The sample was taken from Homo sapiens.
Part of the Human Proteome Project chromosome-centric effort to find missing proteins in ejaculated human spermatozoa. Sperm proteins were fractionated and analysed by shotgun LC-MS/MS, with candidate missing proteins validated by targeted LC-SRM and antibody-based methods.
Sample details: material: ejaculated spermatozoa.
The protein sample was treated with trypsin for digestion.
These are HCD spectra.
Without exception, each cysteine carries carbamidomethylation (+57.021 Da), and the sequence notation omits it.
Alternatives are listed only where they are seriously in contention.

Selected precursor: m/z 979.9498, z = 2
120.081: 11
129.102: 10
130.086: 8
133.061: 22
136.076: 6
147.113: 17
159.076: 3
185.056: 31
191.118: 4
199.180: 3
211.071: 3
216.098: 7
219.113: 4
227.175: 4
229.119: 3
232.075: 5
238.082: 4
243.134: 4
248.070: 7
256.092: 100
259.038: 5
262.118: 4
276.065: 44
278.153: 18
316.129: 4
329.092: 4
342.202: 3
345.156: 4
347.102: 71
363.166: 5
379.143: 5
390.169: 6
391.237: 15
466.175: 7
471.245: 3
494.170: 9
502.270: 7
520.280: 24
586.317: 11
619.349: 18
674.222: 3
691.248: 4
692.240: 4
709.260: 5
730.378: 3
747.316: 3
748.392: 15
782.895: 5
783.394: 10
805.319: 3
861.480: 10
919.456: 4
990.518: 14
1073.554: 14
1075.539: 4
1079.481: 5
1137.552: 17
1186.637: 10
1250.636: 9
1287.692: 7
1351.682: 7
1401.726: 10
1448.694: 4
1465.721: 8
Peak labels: 147.113: y1 +K, 278.153: y2 +M, 391.237: y3 +L, 520.280: y4 +E, 619.349: y5 +V, 748.392: y6 +E, 861.480: y7 +L, 990.518: y8 +E, 1137.552: y9 +M[Oxidation], 1250.636: y10 +L, 1351.682: y11 +T, 1465.721: y12 +N, 276.065: b2 +DC, 347.102: b3 +A, 494.170: b4 +F, 709.260: b6 +NT, 129.102: y1-H2O, 130.086: y1-NH3, 502.270: y4-H2O, 730.378: y6-H2O, 1073.554: y9-CH4SO, 1186.637: y10-CH4SO, 1287.692: y11-CH4SO, 1401.726: y12-CH4SO, 1448.694: y12-NH3, 329.092: b3-H2O, 691.248: b6-H2O, 692.240: b6-NH3, 805.319: b7-NH3, 248.070: a2, 466.175: a4, 191.118: AF-CO internal, 216.098: NT internal, 219.113: AF internal, 229.119: EV internal, 232.075: CA internal, 243.134: EL internal, 262.118: FN internal, 342.202: LEV internal, 345.156: FNT-H2O internal, 363.166: FNT internal, 379.143: CAF internal, 390.169: LM[Oxidation]E internal, 471.245: ELEV internal, 120.081: imm(F)
Match: DCAFNTLM[Oxidation]ELEVELMK (99%)
Mass error: +0.8 ppm
Bond coverage: 14 of 15
Organism: Homo sapiens
Precursor neutral mass: 1957.885 Da